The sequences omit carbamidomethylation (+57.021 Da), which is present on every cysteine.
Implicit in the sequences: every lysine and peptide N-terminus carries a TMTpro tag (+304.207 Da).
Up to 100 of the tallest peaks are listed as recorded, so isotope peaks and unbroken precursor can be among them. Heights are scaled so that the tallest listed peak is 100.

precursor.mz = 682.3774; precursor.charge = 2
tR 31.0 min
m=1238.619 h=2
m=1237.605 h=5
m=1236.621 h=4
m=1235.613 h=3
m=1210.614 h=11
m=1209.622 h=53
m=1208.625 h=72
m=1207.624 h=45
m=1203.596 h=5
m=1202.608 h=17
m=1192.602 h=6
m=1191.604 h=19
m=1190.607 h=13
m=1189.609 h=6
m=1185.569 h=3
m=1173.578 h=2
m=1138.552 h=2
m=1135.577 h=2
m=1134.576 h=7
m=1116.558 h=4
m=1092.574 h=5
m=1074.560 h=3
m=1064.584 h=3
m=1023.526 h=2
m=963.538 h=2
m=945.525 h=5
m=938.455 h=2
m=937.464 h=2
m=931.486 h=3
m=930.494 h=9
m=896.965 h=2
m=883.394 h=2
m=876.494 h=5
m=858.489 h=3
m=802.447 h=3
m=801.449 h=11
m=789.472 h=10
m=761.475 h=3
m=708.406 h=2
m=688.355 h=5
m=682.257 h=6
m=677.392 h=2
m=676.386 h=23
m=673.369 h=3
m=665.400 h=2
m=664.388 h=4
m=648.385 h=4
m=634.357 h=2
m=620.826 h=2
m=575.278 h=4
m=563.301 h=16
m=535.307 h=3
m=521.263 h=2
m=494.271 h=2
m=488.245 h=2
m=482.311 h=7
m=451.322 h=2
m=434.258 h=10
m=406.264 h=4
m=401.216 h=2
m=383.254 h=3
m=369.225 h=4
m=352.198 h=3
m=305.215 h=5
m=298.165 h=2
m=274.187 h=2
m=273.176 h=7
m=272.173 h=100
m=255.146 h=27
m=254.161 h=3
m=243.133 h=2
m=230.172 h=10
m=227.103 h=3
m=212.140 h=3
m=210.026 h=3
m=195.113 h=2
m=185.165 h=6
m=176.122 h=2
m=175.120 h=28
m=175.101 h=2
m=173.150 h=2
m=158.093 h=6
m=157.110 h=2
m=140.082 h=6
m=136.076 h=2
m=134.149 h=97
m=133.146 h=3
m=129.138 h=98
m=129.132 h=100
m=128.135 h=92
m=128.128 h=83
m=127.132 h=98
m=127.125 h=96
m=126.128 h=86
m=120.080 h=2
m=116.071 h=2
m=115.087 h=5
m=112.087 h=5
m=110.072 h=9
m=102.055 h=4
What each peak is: y1 +R = 175.120 | y2 +P = 272.173 | y3 +E = 401.216 | y4 +S = 488.245 | y5 +S = 575.278 | y6 +L = 688.355 | y7 +L = 801.449 | y8 +E = 930.494 | b1 +E = 434.258 | b2 +E = 563.301 | b3 +L = 676.386 | b4 +L = 789.472 | b5 +S = 876.494 | b6 +S = 963.538 | b7 +E = 1092.574 | y1-H2O = 157.110 | y1-NH3 = 158.093 | y2-H2O = 254.161 | y2-NH3 = 255.146 | b5-H2O = 858.489 | b6-H2O = 945.525 | b7-H2O = 1074.560 | a1 = 406.264 | a2 = 535.307 | a3 = 648.385 | a4 = 761.475 | a7 = 1064.584 | precursor-H2O++ = 673.369 | int EP = 227.103 | int EL = 243.133 | immonium E = 102.055 | immonium R-NH3 = 112.087 | whole tag = 305.215 | tag reporter = 126.128 | tag reporter = 127.125 | tag reporter = 127.132 | tag reporter = 128.128 | tag reporter = 128.135 | tag reporter = 129.132 | tag reporter = 129.138 | tag reporter = 133.146 | tag reporter = 134.149 | y1 M+1 = 176.122 | y2 M+1 = 273.176 | b3 M+1 = 677.392 | y7 M+1 = 802.447
ID: EELLSSEPR (almost certain)
Modifications: only the fixed ones
Formula: C52[13C]7H99N13[15N]2O21
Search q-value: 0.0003
Observed mass: 1362.740 Da

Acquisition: Taxon: Mus musculus. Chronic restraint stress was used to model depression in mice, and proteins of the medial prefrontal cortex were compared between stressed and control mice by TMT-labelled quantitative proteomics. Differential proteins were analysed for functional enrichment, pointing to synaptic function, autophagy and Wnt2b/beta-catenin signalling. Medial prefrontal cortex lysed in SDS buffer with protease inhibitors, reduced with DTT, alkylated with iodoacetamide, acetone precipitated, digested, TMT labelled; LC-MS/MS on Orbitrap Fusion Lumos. Conditions of this sample: material: medial prefrontal cortex. Protease for the digest: trypsin. Mass spectrometer used: Orbitrap Fusion Lumos.